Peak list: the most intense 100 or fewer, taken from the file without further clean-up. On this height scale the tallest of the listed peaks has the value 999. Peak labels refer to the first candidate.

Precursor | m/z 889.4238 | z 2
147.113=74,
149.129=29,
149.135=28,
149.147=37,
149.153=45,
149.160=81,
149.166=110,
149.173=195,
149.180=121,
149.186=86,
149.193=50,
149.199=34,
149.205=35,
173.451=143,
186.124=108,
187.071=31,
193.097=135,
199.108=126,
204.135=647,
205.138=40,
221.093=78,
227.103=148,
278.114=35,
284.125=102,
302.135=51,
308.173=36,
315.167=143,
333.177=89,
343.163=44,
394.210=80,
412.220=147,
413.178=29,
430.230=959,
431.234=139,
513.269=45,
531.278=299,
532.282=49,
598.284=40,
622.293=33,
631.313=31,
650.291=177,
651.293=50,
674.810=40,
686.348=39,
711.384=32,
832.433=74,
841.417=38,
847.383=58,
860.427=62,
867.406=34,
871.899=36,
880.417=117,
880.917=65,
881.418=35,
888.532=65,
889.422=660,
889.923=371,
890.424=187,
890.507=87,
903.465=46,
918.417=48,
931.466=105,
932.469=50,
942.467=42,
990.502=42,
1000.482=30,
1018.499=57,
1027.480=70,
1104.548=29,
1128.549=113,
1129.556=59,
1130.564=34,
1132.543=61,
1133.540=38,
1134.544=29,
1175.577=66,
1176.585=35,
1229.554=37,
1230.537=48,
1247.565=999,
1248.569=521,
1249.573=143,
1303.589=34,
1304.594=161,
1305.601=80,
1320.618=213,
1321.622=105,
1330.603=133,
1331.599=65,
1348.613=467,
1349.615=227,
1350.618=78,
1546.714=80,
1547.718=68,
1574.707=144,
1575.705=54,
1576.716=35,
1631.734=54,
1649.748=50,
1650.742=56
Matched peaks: y1 at 147.113, y2 at 204.135, y3 at 333.177, y4 at 430.230, y5 at 531.278, y8 at 847.383, y9 at 918.417, y11 at 1128.549, y13²⁺ at 686.348, b2 at 221.093, b3 at 278.114, b6 at 650.291, b8 at 860.427, b9 at 931.466, b10 at 1018.499, b11 at 1132.543, b12 at 1247.565, b13 at 1348.613, b13²⁺ at 674.810, b15 at 1574.707, b16 at 1631.734, y2-H2O at 186.124, y3-H2O at 315.167, y4-H2O at 412.220, y5-H2O at 513.269, b10-H2O at 1000.482, b12-H2O at 1229.554, b12-NH3 at 1230.537, b13-H2O at 1330.603, a2 at 193.097, a6 at 622.293, a8 at 832.433, a9 at 903.465, a10 at 990.502, a11 at 1104.548, a13 at 1320.618, a15 at 1546.714, precursor-H2O²⁺ at 880.417, precursor²⁺ at 889.422, int(GE) at 187.071, int(TP) at 199.108, int(PE) at 227.103, int(PEG) at 284.125, int(PIASND) at 598.284, y2 13C at 205.138, y4 13C at 431.234, y5 13C at 532.282, b6 13C at 651.293, precursor-H2O²⁺ 13C at 880.917, precursor-H2O²⁺ 13C2 at 881.418, precursor²⁺ 13C at 889.923, precursor²⁺ 13C2 at 890.424, b9 13C at 932.469, y11 13C at 1129.556, y11 13C2 at 1130.564, b11 13C at 1133.540, b11 13C2 at 1134.544, b12 13C at 1248.569, b12 13C2 at 1249.573, a13 13C at 1321.622, b13-H2O 13C at 1331.599, b13 13C at 1349.615, b13 13C2 at 1350.618, a15 13C at 1547.718, b15 13C at 1575.705, b15 13C2 at 1576.716
Peptide matches:
#1 GYGESRPIASNDTPEGK (near certain)
Formula: C74H116N22O29 | Calculated monoisotopic mass: 1776.8279 Da | Mass error: +2.9 ppm | Matched intensity: 82% | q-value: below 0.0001 | Organism: Fusobacterium nucleatum | Observed mass: 1776.833 Da | Residues the ladder does not order: G1-Y2, S5-R6, P7-I8

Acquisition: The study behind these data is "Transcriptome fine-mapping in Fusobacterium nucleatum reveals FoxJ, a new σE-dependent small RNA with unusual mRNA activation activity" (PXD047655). This sample is of Fusobacterium nucleatum subsp. nucleatum ATCC 23726 origin. The study maps transcript 5' and 3' ends in Fusobacterium nucleatum and characterises FoxJ, a sigma E-dependent small RNA. Proteomics compared cells overexpressing FoxJ from a plasmid with empty-plasmid controls, by analysis of an excised SDS gel band and by label-free total proteome analysis. Sample conditions: strain: ATCC 23726; material: cells; genome: NZ_CP028109.1. enzyme=trypsin. Which instrument and fragmentation? Orbitrap Fusion and HCD.